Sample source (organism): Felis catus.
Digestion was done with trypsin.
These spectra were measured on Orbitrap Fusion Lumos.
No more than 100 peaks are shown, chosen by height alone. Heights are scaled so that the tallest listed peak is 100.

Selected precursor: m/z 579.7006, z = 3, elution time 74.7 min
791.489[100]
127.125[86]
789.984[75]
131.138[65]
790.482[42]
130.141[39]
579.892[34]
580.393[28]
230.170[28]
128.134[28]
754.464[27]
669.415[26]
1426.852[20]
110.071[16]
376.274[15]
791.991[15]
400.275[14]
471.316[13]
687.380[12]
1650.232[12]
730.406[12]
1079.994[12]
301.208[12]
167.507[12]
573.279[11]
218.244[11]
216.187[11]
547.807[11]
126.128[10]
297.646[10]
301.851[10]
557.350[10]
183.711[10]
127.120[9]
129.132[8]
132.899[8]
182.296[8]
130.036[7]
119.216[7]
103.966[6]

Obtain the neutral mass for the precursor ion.
By the relation M = (m/z − 1.00728) × 3, M is 1736.080 Da.

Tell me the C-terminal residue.
Lysine, i.e. K.

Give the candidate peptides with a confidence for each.
[+229.1629]-AVASEIFK[+229.1629]GK[+229.1629], 0.99

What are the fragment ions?
126.128 reporter ion
127.120 reporter ion
127.125 reporter ion
128.134 reporter ion
129.132 reporter ion
130.141 reporter ion
131.138 reporter ion
230.170 tag ion
301.208 b1
376.274 y1
400.275 b2
471.316 b3
669.415 y8++
687.380 b5

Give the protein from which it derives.
Myosin IC (MYO1C, A0ABI8ALD7), residues 883 to 892.

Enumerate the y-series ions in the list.
y1 and y8.

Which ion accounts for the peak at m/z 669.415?
The peak at m/z 669.415 is y8++: the last 8 residues (ASEIFKGK), charge 2+.